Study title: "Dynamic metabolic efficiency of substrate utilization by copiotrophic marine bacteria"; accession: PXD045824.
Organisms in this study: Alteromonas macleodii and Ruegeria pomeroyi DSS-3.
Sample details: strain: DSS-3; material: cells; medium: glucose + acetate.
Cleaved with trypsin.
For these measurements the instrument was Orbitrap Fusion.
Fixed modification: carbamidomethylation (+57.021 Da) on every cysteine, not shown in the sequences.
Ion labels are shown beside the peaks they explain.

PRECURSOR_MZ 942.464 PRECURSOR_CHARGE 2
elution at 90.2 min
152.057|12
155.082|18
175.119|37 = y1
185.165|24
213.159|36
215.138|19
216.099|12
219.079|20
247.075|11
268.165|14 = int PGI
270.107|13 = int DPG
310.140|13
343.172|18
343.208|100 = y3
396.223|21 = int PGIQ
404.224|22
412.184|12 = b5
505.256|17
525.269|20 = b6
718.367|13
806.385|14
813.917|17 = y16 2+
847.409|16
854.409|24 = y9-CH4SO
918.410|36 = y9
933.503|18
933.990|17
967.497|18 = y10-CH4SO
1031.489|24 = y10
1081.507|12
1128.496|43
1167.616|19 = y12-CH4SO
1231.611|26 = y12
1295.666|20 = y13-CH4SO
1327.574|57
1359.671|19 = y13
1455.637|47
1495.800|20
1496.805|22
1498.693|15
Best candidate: AADPGIQSLLGM(+15.99)QGADPAR
Estimated confidence: fairly high, 90%
Molecular formula: C78H130N24O28S
Explained intensity: 45%
Backbone bonds with an ion: 8 of 18
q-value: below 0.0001
Observed mass: 1882.913 Da